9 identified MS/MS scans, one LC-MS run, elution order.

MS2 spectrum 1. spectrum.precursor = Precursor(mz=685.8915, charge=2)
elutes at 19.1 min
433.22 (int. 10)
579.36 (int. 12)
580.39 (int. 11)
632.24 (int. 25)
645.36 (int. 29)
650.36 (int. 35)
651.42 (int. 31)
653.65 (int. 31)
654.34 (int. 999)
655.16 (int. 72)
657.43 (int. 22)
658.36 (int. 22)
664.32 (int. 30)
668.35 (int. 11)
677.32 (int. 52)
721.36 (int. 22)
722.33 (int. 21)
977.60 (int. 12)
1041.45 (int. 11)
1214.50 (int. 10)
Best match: (tmt)-TTFAPTM(ox)K(tmt)
Match confidence: 0.90
PTMs: a TMT 6/10/11-plex tag on the N-terminus, oxidation on M7 and a TMT 6/10/11-plex tag on K8
Precursor error: +0.2 ppm
Backbone bonds with an ion: 2 of 7
From protein: ATP-binding cassette sub-family A member 6 (Abca6, Q8K441)
Protein positions: 93-100
Explained peaks:
b(4): 650.36
b(4)-H2O: 632.24
y(4): 721.36
b(3): 579.36

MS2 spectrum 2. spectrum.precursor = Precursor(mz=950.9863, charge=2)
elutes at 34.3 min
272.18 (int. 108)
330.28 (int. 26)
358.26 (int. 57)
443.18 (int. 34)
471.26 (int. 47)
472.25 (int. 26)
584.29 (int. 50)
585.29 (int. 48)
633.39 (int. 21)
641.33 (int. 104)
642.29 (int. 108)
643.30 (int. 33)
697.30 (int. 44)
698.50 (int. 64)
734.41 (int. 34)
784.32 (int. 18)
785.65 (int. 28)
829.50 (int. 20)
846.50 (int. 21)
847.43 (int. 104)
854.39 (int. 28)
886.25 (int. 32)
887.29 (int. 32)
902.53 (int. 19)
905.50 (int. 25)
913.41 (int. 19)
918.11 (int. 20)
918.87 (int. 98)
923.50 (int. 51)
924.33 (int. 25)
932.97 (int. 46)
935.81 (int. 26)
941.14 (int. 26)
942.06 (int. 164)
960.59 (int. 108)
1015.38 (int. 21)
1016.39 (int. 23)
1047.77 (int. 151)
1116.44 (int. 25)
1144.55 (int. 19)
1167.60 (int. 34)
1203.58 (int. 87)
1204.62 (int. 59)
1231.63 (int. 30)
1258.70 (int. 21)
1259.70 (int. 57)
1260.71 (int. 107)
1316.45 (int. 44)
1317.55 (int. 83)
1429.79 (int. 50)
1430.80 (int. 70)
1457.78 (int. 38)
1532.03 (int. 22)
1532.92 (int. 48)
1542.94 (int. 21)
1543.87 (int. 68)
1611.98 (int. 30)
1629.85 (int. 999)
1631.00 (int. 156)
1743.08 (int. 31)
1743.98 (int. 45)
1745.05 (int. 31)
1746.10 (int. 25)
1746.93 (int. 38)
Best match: (tmt)-GSC(cam)VTLLSPSPEGDPR
Match confidence: 0.99
PTMs: a TMT 6/10/11-plex tag on the N-terminus and carbamidomethylation on C3
Precursor error: +0.9 ppm
Backbone bonds with an ion: 8 of 15
From protein: Endoglin (Eng, Q63961)
Protein positions: 514-529
Explained peaks:
b(14): 1629.85
precursor-H2O++: 942.06
b(14) isotope: 1631.00
b(8): 1047.77
y(2): 272.18
b(7): 960.59
b(6): 847.43
y(9)-H2O: 923.50
a(12): 1429.79
y(11)++: 584.29
y(9)++: 471.26
b(12): 1457.78
y(11): 1167.60
b(5): 734.41
b(10): 1231.63
y(8): 854.39
y(9)-H2O isotope: 924.33
b(4): 633.39
b(6)-H2O: 829.50

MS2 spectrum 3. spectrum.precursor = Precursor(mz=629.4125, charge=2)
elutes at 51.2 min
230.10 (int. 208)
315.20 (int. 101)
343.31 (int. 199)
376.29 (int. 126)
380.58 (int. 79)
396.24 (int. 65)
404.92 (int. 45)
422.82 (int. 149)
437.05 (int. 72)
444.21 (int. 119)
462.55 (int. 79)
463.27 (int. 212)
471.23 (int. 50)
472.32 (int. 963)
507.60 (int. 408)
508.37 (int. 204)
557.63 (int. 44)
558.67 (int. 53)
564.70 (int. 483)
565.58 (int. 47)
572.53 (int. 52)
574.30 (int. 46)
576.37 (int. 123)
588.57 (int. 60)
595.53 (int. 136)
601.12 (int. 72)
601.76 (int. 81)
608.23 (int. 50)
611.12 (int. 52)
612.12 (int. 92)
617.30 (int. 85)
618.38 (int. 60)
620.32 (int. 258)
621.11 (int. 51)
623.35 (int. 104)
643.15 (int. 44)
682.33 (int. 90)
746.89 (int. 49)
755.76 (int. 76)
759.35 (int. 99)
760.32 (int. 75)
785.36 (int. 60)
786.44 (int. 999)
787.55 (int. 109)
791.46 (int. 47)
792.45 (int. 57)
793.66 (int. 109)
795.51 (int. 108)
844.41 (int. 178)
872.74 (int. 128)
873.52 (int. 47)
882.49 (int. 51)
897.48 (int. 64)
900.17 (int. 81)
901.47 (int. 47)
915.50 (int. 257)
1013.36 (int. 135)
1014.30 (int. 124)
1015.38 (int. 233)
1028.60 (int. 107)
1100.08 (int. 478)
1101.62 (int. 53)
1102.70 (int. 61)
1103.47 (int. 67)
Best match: (tmt)-LEPIISK(tmt)
Match confidence: 0.95
PTMs: a TMT 6/10/11-plex tag on the N-terminus and a TMT 6/10/11-plex tag on K7
Precursor error: -0.4 ppm
Backbone bonds with an ion: 5 of 6
From protein: Aldehyde oxidase 1 (Aox1, O54754)
Protein positions: 1105-1111
Explained peaks:
y(5): 786.44
b(2): 472.32
precursor-H2O++: 620.32
y(6): 915.50
y(2): 463.27
b(1): 343.31
y(1): 376.29
y(3): 576.37
a(2): 444.21
y(5) isotope: 787.55
b(5): 795.51
a(1): 315.20
b(4): 682.33
y(6)-H2O: 897.48
b(6): 882.49

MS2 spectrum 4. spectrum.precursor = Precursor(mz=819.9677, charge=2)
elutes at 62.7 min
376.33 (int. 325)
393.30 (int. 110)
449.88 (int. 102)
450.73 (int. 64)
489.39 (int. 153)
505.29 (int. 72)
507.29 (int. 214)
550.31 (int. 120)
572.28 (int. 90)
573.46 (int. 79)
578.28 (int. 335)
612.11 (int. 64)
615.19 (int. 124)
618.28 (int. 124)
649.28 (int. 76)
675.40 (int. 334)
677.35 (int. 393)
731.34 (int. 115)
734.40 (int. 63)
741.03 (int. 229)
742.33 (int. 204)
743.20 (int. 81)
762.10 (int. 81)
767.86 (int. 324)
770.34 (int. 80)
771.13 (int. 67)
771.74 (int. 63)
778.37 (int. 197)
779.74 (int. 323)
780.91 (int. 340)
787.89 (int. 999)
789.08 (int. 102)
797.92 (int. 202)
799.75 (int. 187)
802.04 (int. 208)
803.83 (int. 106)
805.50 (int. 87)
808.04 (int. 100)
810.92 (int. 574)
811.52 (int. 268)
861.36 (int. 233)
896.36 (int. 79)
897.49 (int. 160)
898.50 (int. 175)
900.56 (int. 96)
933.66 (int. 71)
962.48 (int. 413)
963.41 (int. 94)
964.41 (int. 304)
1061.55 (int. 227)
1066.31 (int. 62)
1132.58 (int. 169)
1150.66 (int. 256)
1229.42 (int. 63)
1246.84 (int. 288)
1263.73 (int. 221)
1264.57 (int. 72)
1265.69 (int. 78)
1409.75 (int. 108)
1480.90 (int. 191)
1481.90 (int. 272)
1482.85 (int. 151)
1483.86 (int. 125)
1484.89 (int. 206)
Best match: (tmt)-YNAVTGEWLK(tmt)
Match confidence: 0.99
PTMs: a TMT 6/10/11-plex tag on the N-terminus and a TMT 6/10/11-plex tag on K10
Precursor error: +1.6 ppm
Backbone bonds with an ion: 8 of 9
From protein: Eukaryotic elongation factor 2 kinase (Eef2k, O08796)
Protein positions: 116-125
Explained peaks:
precursor-H2O++: 810.92
y(6): 962.48
b(4): 677.35
b(3): 578.28
y(3): 675.40
y(1): 376.33
b(7): 964.41
b(8): 1150.66
y(5): 861.36
y(7): 1061.55
b(9): 1263.73
b(2): 507.29
b(5): 778.37
y(8): 1132.58
y(2): 489.39
a(3): 550.31
b(1): 393.30
y(6) isotope: 963.41
a(4): 649.28
b(9) isotope: 1264.57

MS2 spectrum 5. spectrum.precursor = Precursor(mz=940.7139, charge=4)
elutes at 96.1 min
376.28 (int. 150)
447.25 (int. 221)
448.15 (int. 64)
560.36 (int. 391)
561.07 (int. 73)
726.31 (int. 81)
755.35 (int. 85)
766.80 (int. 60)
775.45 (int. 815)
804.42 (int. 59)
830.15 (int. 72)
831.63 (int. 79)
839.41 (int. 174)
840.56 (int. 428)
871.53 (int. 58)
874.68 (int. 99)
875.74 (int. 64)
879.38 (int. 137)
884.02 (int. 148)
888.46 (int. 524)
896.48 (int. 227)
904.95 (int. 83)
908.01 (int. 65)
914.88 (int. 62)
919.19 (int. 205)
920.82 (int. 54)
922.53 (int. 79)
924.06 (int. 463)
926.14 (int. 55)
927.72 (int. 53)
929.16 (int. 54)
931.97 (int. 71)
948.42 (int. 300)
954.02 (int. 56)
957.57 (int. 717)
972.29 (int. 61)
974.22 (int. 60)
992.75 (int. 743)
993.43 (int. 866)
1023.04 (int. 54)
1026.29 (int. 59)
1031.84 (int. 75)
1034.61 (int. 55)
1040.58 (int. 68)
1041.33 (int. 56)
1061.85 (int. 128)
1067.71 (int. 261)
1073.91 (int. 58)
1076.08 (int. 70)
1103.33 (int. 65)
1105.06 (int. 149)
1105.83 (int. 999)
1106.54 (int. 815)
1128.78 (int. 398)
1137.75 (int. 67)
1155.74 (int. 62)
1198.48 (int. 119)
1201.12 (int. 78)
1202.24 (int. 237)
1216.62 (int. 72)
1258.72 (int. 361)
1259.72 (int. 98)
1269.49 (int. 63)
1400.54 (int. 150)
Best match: (tmt)-TNDGGLAAGSPAMHVASFAPEPC(cam)TDNSDSLIAK(tmt)
Match confidence: 0.90
PTMs: a TMT 6/10/11-plex tag on the N-terminus, carbamidomethylation on C23 and a TMT 6/10/11-plex tag on K33
Precursor error: -0.6 ppm
Backbone bonds with an ion: 8 of 32
From protein: A-kinase anchor protein 8 (Akap8, Q9DBR0)
Protein positions: 63-95
Explained peaks:
b(21)++ or y(31)+++: 1105.83
b(19)++: 993.43
y(12)++: 775.45
b(18)++: 957.57
y(14)++: 888.46
y(15)++: 924.06
b(16)++ or y(21)+++: 840.56
y(3) or b(3): 560.36
b(18)-H2O++: 948.42
y(30)+++ or y(18)-H2O++: 1067.71
y(23)+++: 896.48
y(2): 447.25
y(1): 376.28
b(17)++: 884.02
b(14)++: 755.35
y(2) isotope: 448.15

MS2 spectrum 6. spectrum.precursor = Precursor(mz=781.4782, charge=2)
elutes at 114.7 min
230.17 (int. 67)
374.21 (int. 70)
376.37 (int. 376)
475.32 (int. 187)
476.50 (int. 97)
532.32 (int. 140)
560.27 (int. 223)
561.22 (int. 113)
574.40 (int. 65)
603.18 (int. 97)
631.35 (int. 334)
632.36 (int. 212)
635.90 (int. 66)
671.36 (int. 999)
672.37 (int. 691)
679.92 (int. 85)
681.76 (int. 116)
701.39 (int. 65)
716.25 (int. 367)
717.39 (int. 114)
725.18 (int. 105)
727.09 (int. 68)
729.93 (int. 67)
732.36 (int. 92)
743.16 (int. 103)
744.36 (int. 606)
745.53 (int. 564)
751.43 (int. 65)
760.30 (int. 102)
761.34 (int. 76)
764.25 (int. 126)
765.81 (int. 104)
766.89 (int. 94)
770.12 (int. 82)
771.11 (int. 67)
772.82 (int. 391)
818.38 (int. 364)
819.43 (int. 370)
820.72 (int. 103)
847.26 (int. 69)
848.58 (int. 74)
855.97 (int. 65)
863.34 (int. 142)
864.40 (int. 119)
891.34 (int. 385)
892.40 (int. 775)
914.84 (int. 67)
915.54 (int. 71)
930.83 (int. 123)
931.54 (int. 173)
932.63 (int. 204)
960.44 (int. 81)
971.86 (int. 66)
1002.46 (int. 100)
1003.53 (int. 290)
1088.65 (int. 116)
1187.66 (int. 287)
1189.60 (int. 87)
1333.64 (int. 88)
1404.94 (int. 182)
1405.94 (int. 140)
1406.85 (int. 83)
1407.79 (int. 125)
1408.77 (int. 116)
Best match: (tmt)-SGWALFPVVK(tmt)
Match confidence: 0.99
PTMs: a TMT 6/10/11-plex tag on the N-terminus and a TMT 6/10/11-plex tag on K10
Precursor error: -1.0 ppm
Backbone bonds with an ion: 8 of 9
From protein: Epiplakin (Eppk1, Q8R0W0)
Protein positions: 2086-2095
Explained peaks:
y(4): 671.36
b(5): 744.36
precursor-H2O++: 772.82
b(6): 891.34
y(1): 376.37
y(5): 818.38
b(4): 631.35
b(3): 560.27
y(2): 475.32
y(6): 931.54
a(3): 532.32
y(7): 1002.46
b(2): 374.21
y(3): 574.40

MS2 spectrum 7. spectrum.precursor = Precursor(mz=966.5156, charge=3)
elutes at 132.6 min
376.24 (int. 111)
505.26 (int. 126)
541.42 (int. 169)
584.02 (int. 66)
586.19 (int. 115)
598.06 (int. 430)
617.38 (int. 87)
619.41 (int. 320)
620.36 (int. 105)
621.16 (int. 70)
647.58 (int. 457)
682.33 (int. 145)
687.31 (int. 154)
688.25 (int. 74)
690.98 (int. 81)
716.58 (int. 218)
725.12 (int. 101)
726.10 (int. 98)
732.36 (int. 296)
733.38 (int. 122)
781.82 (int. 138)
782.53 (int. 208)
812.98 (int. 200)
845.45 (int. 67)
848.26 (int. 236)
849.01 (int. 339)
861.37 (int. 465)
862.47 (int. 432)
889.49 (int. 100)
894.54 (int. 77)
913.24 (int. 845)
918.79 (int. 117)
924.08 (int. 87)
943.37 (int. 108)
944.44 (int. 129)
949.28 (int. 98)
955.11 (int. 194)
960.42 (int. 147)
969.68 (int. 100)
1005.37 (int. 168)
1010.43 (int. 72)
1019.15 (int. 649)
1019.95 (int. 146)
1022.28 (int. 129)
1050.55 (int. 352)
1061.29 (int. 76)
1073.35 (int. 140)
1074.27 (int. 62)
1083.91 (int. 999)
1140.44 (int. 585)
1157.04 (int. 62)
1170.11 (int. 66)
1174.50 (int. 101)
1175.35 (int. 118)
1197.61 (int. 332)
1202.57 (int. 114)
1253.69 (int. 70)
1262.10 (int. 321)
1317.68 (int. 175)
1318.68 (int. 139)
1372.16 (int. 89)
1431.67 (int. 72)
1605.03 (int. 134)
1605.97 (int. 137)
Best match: (tmt)-AVGETPC(cam)HLVSSLDELVELNEK(tmt)
Match confidence: 0.99
PTMs: a TMT 6/10/11-plex tag on the N-terminus, carbamidomethylation on C7 and a TMT 6/10/11-plex tag on K22
Precursor error: -0.3 ppm
Backbone bonds with an ion: 16 of 21
From protein: Exosome complex component 10 (Exosc10, P56960)
Protein positions: 282-303
Explained peaks:
b(18)++: 1083.91
b(15)++: 913.24
b(17)++: 1019.15
b(19)++: 1140.44
y(5): 861.37
b(10)++: 647.58
b(9)++: 598.06
b(20)++: 1197.61
b(21)++: 1262.10
y(3): 619.41
y(4): 732.36
b(14)++: 848.26
y(9): 1317.68
b(8)++: 541.42
b(5): 687.31
y(6) or b(16)-H2O++: 960.42
y(9) isotope: 1318.68
b(13)-H2O++: 781.82
b(7): 944.44
y(2): 505.26
y(4) isotope: 733.38
b(4): 586.19
y(8): 1202.57
y(1): 376.24
y(6)-NH3: 943.37
y(3) isotope: 620.36
b(16)++: 969.68
b(11)++: 690.98
b(5) isotope: 688.25
y(18)++: 1157.04

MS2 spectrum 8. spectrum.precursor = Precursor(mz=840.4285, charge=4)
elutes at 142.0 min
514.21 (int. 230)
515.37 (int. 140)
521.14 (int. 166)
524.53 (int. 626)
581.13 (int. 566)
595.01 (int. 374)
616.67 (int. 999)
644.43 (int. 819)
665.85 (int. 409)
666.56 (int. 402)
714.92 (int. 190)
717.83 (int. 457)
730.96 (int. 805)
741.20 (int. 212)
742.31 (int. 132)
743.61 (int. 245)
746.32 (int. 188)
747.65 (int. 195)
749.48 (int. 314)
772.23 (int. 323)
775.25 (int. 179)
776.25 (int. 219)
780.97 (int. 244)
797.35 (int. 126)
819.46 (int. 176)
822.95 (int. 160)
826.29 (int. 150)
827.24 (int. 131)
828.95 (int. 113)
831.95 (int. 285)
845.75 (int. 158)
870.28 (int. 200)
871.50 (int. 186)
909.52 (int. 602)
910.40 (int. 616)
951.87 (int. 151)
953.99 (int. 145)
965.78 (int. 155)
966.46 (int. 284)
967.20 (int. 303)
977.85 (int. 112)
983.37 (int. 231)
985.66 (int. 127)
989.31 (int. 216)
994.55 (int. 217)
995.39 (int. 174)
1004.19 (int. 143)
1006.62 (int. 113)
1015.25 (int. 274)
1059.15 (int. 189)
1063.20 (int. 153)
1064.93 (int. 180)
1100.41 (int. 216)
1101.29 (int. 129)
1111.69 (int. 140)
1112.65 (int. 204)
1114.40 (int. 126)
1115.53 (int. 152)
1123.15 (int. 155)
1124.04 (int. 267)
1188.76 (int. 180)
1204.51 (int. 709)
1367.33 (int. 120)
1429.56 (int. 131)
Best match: (tmt)-RLEAGYQIAVETEQIGQEMLENLSHDR
Match confidence: 0.99
PTMs: a TMT 6/10/11-plex tag on the N-terminus
Precursor error: +0.7 ppm
Backbone bonds with an ion: 14 of 26
From protein: Vesicle transport through interaction with t-SNAREs homolog 1A (Vti1a, O89116)
Protein positions: 131-157
Explained peaks:
b(9)++: 616.67
b(7)++: 524.53
b(14)++: 909.52
b(8)++: 581.13
b(10)++: 665.85
y(8)-NH3 or b(15)++: 966.46
y(17)++: 1015.25
b(12)++: 780.97
y(8): 983.37
y(4): 514.21
b(16)++: 994.55
y(19)++: 1100.41
y(6): 741.20
y(7): 870.28
y(12)++: 714.92
b(19)++: 1188.76
y(18)++: 1064.93
b(13)++: 845.75
b(18)++: 1123.15
y(6) isotope: 742.31
b(16)-H2O++: 985.66
y(9): 1114.40

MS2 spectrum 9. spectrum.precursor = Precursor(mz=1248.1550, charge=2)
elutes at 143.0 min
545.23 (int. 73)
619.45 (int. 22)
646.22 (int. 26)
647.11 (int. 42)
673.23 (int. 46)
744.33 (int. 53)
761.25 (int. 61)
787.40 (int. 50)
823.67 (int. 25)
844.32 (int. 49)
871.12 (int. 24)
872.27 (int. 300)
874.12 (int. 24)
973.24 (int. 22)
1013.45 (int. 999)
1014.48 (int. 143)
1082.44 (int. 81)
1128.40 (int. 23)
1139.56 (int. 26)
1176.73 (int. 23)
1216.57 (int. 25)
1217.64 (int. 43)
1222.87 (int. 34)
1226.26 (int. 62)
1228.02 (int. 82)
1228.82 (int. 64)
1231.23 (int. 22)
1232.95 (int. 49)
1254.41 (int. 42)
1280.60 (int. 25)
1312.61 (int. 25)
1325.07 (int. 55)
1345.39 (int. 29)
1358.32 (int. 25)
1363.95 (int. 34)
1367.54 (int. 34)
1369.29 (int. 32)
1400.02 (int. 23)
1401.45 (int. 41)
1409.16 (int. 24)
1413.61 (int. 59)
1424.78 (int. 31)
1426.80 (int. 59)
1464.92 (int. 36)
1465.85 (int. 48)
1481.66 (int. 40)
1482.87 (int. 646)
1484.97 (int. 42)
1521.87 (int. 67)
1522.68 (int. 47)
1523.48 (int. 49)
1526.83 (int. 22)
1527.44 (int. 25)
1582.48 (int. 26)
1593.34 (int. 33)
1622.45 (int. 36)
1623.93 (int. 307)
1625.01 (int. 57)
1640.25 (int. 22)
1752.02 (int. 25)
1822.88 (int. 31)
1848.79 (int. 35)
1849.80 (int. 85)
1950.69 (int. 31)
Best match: (tmt)-EGEQAQPLGDLDPEAMLAILR
Match confidence: 0.99
PTMs: a TMT 6/10/11-plex tag on the N-terminus
Precursor error: +0.6 ppm
Backbone bonds with an ion: 11 of 20
From protein: Integrator complex assembly factor BRAT1 (Brat1, Q8C3R1)
Protein positions: 758-778
Explained peaks:
y(9): 1013.45
b(12): 1482.87
y(15): 1623.93
b(6): 872.27
y(9) isotope: 1014.48
b(8): 1082.44
b(3): 545.23
y(13): 1413.61
y(15) isotope: 1625.01
b(5): 744.33
y(7): 787.40
a(6): 844.32
b(4): 673.23
b(10): 1254.41
b(11): 1367.54
y(17): 1822.88
b(9): 1139.56
y(14): 1526.83

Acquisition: The sample originates from Mus musculus. Recorded for this sample: material: liver; strain: Collaborative Cross inbred strains (mixed); mixed: 10 Collaborative Cross mice of both sexes plus pooled reference channel. Cleavage enzyme: trypsin. Recorded with CID fragmentation (instrument: Orbitrap Fusion Lumos). Fragment masses are of low resolution, good to about 0.5 m/z.